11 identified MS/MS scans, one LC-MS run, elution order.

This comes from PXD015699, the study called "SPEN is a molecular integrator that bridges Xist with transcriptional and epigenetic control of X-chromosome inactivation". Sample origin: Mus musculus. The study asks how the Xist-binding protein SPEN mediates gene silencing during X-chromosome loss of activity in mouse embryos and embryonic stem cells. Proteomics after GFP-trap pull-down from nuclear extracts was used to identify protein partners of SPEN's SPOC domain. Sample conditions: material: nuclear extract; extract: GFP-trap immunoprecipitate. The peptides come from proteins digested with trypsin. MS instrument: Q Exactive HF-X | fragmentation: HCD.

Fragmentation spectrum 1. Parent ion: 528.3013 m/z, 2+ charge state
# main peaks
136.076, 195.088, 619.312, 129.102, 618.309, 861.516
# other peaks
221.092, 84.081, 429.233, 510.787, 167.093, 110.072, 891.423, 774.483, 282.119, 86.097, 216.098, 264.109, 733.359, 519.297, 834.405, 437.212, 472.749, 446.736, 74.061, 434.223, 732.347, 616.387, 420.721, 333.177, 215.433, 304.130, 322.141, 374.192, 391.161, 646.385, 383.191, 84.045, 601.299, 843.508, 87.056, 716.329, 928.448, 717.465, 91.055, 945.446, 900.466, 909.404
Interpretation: GHSGTLSLRK - highly likely, 90%
Fragment ions: 74.061: immonium T, 84.081: immonium K-NH3, 86.097: immonium L/I, 110.072: immonium H, 129.102: y1-H2O, 167.093: a2, 195.088: b2, 264.109: b3-H2O, 282.119: b3, 446.736: b9-NH3++, 519.297: prec-H2O++, 717.465: y6, 774.483: y7, 843.508: y8-H2O, 861.516: y8
Probable co-eluting peptide: YGTNPSTGEK/2 at m/z 527.25, with 221.092: b2, 322.141: b3, 333.177: y3, 434.223: y4, 618.309: y6

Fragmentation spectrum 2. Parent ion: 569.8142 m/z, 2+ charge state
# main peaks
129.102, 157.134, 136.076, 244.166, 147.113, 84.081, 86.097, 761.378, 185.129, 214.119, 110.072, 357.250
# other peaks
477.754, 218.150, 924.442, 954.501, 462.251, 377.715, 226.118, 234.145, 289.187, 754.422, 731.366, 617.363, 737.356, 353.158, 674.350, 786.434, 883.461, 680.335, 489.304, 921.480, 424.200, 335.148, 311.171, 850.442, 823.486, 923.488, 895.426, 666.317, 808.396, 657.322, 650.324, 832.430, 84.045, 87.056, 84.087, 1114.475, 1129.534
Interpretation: AIAEHQSLAAK - almost certain, 99%
Fragment ions: 84.045: immonium E-H2O, 84.081: immonium K-NH3, 86.097: immonium L/I, 110.072: immonium H, 129.102: y1-H2O, 147.113: y1, 157.134: a2, 185.129: b2, 218.150: y2, 289.187: y3, 335.148: HQS-H2O internal, 353.158: HQS internal, 377.715: y7++, 477.754: y9++, 489.304: y5, 617.363: y6, 650.324: b6, 737.356: b7, 754.422: y7, 832.430: b8-H2O, 850.442: b8, 883.461: y8, 921.480: b9, 954.501: y9

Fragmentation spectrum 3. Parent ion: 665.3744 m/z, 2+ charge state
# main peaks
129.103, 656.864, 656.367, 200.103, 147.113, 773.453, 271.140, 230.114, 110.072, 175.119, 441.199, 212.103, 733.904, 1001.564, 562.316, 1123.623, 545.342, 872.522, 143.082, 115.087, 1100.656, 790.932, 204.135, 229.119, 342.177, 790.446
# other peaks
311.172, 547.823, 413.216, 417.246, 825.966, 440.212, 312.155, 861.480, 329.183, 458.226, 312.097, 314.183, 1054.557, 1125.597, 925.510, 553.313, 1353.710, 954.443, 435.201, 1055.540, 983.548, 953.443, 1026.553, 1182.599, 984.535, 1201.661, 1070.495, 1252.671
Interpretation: QTVEVLDKAQAK - almost certain, 99%
Fragment ions: 129.103: y1-H2O, 147.113: y1, 200.103: AQ internal, 212.103: b2-H2O, 229.119: VE internal, 230.114: b2, 271.140: AQA internal, 311.172: b3-H2O, 312.155: b3-NH3, 329.183: b3, 417.246: y4, 440.212: b4-H2O, 441.199: b4-NH3, 458.226: b4, 545.342: y5, 656.367: prec-H2O++, 656.864: prec-NH3++, 773.453: y7, 872.522: y8, 983.548: y9-H2O, 984.535: b9, 1001.564: y9
Probable co-eluting peptide: REPAVALTSEAGK/2 at m/z 664.86, with 204.135: y2, 553.313: b5, 925.510: b9, 1054.557: b10, 1125.597: b11

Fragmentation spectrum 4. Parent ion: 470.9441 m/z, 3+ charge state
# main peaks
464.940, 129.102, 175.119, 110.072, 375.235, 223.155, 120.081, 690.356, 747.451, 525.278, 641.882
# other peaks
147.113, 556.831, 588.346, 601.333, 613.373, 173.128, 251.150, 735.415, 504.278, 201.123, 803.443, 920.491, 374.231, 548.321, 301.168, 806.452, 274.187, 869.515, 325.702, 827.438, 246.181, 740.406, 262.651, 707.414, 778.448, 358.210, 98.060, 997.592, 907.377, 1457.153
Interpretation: QGLSRPLANVTVR - almost certain, 99%
Fragment ions: 173.128: LS-CO internal, 175.119: y1, 201.123: LS internal, 262.651: b5-H2O++, 274.187: y2, 358.210: y3-NH3, 375.235: y3, 464.940: prec-H2O+++, 525.278: b5-NH3, 548.321: y10-NH3++, 556.831: y10++, 588.346: y5, 613.373: y11++, 641.882: y12++, 735.415: b7-NH3, 806.452: b8-NH3, 869.515: y8, 920.491: b9-NH3

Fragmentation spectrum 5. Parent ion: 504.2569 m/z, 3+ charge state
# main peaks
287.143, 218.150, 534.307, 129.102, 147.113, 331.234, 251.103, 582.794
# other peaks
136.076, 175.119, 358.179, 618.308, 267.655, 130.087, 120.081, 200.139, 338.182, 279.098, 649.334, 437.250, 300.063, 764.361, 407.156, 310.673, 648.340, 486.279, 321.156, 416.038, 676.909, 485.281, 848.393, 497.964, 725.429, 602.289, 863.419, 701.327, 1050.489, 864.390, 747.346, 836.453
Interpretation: LKNEYVDDPVYR - almost certain, 99%
Fragment ions: 136.076: immonium Y, 175.119: y1, 267.655: y4++, 321.156: y2-NH3, 338.182: y2, 407.156: NEY internal, 437.250: y3, 485.281: b4, 534.307: y4, 648.340: b5, 649.334: y5, 764.361: y6, 863.419: y7

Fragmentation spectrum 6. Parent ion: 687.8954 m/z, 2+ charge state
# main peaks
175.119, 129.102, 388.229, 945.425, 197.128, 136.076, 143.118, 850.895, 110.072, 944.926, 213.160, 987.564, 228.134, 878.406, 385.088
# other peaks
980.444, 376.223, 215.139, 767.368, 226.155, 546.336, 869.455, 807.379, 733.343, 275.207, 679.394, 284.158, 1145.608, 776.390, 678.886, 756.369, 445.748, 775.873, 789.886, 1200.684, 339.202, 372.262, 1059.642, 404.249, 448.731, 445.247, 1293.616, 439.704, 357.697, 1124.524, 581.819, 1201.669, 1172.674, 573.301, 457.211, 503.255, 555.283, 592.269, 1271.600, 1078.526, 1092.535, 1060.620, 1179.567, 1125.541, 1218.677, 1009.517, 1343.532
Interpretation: LVYILNRDAAAR - highly likely, 90%
Fragment ions: 136.076: immonium Y, 175.119: y1, 213.160: b2, 376.223: b3, 388.229: y4, 503.255: y5, 573.301: y10-NH3++, 581.819: y10++, 678.886: prec-H2O++, 756.369: y7-NH3, 869.455: y8-NH3, 987.564: b8, 1145.608: y10-NH3
Probable co-eluting peptide: LTSPLQENSTLSEEEEKK/3 at m/z 688.01, with 215.139: b2, 275.207: y2, 404.249: y3, 878.406: y7, 1092.535: y9, 1179.567: y10, 1293.616: y11

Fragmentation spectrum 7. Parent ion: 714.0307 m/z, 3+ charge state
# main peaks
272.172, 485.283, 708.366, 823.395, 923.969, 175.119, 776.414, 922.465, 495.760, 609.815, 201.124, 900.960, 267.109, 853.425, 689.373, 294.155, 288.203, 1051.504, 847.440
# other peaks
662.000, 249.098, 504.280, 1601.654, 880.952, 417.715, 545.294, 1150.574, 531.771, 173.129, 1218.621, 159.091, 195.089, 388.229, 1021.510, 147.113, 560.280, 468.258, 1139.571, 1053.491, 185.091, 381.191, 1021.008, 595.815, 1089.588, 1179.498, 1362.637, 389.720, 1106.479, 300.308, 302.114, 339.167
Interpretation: VGHSIRQPDVEVDGFSELR - almost certain, 99%
Fragment ions: 173.129: SI-CO internal, 175.119: y1, 195.089: GH internal, 201.124: SI internal, 288.203: y2, 294.155: b3, 381.191: b4, 389.720: b7++, 485.283: SIRQ internal, 495.760: b9++, 504.280: y4, 545.294: b10++, 609.815: b11++, 662.000: y17+++, 708.366: y6, 823.395: y7, 853.425: b16-H2O++, 922.465: y8, 923.969: y16++, 1021.008: y18++, 1021.510: y18++ isotope, 1051.504: y9, 1089.588: b10, 1150.574: y10, 1218.621: b11

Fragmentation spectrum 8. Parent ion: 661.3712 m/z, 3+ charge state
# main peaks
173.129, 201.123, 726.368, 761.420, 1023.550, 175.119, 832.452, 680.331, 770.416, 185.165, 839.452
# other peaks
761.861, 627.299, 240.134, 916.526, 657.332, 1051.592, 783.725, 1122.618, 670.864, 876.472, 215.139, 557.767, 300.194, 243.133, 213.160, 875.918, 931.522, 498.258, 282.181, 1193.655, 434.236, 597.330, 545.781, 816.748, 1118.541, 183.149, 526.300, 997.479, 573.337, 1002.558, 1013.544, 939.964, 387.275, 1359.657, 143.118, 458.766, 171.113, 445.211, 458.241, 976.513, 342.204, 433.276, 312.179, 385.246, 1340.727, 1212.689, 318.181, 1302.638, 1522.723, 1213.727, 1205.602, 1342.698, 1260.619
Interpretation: SRLGNELPLAVASTADLVR - almost certain, 99%
Fragment ions: 175.119: y1, 282.181: PLA internal, 387.275: y3, 434.236: b8++, 526.300: b10++, 573.337: y5, 657.332: b6, 761.420: y7, 770.416: b7, 832.452: y8, 931.522: y9, 1002.558: y10, 1051.592: b10, 1212.689: y12

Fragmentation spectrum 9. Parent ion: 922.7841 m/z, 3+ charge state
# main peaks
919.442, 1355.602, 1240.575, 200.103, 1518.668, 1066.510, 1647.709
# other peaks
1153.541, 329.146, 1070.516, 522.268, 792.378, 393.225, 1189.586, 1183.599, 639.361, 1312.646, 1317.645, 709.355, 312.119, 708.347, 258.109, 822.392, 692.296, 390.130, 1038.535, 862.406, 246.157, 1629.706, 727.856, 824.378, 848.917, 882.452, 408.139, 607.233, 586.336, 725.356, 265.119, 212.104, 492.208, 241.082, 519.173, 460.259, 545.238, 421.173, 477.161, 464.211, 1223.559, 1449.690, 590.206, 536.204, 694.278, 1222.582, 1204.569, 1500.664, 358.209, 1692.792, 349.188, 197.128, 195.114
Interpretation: AYRDADGLVIDQHEIFVDYELER - highly likely, 90%
Fragment ions: 692.296: b6, 709.355: y5, 725.356: y11++, 727.856: b13++, 792.378: b14++, 824.378: y6, 848.917: b15++, 862.406: b8, 1070.516: y8, 1183.599: y9, 1189.586: b11, 1312.646: y10, 1317.645: b12, 1449.690: y11, 1692.792: y13

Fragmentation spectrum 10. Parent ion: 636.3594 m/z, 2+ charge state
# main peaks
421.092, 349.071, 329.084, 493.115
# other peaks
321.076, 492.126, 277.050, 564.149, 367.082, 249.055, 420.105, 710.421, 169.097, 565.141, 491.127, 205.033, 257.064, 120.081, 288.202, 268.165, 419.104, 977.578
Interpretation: FFPAVPLPDIR - highly likely, 90%
Fragment ions: 120.081: immonium F, 288.202: y2, 710.421: y6, 977.578: y9

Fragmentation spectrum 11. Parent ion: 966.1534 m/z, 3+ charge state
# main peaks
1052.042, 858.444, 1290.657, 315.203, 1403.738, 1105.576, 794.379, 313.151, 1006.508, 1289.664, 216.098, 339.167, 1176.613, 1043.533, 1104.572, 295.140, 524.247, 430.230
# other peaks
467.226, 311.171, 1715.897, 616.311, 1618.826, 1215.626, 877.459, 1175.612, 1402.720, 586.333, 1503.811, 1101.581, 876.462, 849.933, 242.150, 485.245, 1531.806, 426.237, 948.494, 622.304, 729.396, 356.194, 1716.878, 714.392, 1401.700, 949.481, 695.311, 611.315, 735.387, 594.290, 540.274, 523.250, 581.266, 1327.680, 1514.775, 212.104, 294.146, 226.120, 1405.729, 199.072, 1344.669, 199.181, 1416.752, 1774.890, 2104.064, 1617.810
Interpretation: (-17.03)-QNLQGGNVPTMNGVSQVLQNVLHHSNK - highly likely, 90%
Fragment ions: 311.171: a3, 339.167: b3, 356.194: NLQ internal, 467.226: b4, 485.245: y4, 524.247: b5, 581.266: b6, 622.304: y5, 695.311: b7, 735.387: y6, 794.379: b8, 948.494: y8, 1043.533: y19-NH3++, 1052.042: y19++, 1101.581: y20++, 1215.626: y23++, 1327.680: y25-NH3++, 1416.752: y12, 1503.811: y13
Probable co-eluting peptide: TNPSQLNAVEFLWDPAK/2 at m/z 965.49, with 216.098: b2, 313.151: b3, 315.203: y3, 430.230: y4, 616.311: y5, 729.396: y6, 876.462: y7, 1104.572: y9, 1175.612: y10